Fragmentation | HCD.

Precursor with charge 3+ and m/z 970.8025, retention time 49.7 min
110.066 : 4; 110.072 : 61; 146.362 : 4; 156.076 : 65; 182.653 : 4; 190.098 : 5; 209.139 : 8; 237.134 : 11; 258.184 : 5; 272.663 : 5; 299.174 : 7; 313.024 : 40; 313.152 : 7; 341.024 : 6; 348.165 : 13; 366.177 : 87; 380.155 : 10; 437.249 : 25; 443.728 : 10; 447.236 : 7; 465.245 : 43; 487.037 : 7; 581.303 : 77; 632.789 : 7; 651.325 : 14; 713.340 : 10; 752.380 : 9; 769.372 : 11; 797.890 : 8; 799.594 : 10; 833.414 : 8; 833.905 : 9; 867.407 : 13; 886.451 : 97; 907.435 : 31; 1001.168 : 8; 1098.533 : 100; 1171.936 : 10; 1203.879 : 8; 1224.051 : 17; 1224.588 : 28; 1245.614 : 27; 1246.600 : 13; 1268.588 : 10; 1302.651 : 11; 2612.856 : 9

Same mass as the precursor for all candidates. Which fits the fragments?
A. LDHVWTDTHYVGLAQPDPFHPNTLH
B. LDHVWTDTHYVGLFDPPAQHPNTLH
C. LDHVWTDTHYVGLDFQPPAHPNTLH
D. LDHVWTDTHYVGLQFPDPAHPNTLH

Choice D, LDHVWTDTHYVGLQFPDPAHPNTLH. The counts of b and y ions that match are 9 for A, 9 for B, 11 for C and 14 for D.

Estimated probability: 99%
Assigned peaks: 110.07 = imm(H), 156.08 = y_1, 209.14 = internal HV-CO, 237.13 = internal HV, 299.17 = internal GLQ, 313.15 = internal PNT, 348.17 = b_3-H2O, 366.18 = b_3, 437.25 = a_4, 443.73 = y_8++, 447.24 = b_4-H2O, 465.25 = b_4, 581.30 = y_5, 651.33 = b_5, 752.38 = b_6, 769.37 = b_13++, 833.41 = b_14++, 867.41 = b_7, 886.45 = y_8, 1098.53 = y_10, 1245.61 = y_11, 1268.59 = b_10